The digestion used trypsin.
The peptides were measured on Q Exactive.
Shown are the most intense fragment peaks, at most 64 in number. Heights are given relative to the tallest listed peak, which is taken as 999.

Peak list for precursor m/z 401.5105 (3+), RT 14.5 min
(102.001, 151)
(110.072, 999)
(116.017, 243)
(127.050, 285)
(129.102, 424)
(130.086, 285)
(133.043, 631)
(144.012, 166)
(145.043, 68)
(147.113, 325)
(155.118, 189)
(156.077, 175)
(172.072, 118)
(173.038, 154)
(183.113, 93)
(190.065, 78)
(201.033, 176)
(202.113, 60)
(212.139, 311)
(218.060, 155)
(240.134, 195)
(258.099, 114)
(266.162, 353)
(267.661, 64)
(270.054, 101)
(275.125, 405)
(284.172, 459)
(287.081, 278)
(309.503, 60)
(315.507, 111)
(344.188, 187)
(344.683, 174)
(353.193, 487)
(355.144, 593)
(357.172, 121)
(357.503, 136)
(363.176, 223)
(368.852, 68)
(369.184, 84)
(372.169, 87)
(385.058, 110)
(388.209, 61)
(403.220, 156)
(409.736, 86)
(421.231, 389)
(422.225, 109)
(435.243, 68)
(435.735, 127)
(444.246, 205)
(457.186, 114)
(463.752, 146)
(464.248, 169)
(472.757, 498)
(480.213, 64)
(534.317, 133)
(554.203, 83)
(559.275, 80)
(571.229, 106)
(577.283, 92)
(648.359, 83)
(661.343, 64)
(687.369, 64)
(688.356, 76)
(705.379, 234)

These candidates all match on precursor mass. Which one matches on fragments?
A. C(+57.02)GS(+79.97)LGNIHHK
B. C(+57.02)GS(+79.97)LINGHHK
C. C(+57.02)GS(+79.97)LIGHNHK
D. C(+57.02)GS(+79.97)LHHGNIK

A, which is C(+57.02)GS(+79.97)LGNIHHK.

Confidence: 99%
Explained peaks:
| m/z | ion |
|---|---|
| 147.11 | y1 |
| 284.17 | y2 |
| 421.23 | y3 |
| 534.32 | y4 |
| 267.66 | y4++ |
| 648.36 | y5 |
| 705.38 | y6 |
| 353.19 | y6++ |
| 409.74 | y7++ |
| 218.06 | b2 |
| 385.06 | b3 |
| 129.10 | y1-H2O |
| 130.09 | y1-NH3 |
| 266.16 | y2-H2O |
| 403.22 | y3-H2O |
| 688.36 | y6-NH3 |
| 344.68 | y6-NH3++ |
| 444.25 | y8-H3PO4++ |
| 472.76 | y9-H3PO4++ |
| 287.08 | b3-H3PO4 |
| 457.19 | b5-H3PO4 |
| 571.23 | b6-H3PO4 |
| 133.04 | a1 |
| 190.07 | a2 |
| 368.85 | precursor-H3PO4+++ |
| 172.07 | internal GN |
| 275.13 | internal HH |
| 388.21 | internal IHH |
| 110.07 | immonium H |
| 369.18 | precursor-H3PO4+++ isotope |